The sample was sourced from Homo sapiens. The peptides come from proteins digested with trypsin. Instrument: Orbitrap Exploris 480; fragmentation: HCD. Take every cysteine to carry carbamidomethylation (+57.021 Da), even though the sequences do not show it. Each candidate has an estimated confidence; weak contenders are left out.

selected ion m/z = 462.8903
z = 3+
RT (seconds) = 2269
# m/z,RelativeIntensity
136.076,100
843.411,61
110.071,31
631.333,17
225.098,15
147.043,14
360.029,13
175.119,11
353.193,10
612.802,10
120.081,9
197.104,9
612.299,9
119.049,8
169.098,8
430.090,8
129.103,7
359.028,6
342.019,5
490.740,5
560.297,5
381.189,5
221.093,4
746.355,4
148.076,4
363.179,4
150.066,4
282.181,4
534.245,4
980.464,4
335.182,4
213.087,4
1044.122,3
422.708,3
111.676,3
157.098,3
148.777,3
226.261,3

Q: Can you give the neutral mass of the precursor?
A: 1385.649 Da, which is the difference m/z − 1.00728 multiplied by 3.

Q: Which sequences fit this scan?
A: YGVSHPDAGAAWR, 99%

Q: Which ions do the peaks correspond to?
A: 110.071: imm(H), 129.103: internal GV-CO, 136.076: imm(Y), 157.098: internal GV, 175.119: y1, 197.104: internal SH-CO, 213.087: internal PD, 221.093: b2, 225.098: internal SH, 381.189: internal GVSH, 490.740: y9(2+), 560.297: y5, 612.299: y12(2+), 612.802: y12(2+) M+1, 631.333: y6, 746.355: y7, 843.411: y8, 980.464: y9

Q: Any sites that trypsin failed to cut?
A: Zero.

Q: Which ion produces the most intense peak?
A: The peak at m/z 136.076 comes from imm(Y), that is, the immonium ion of tyrosine.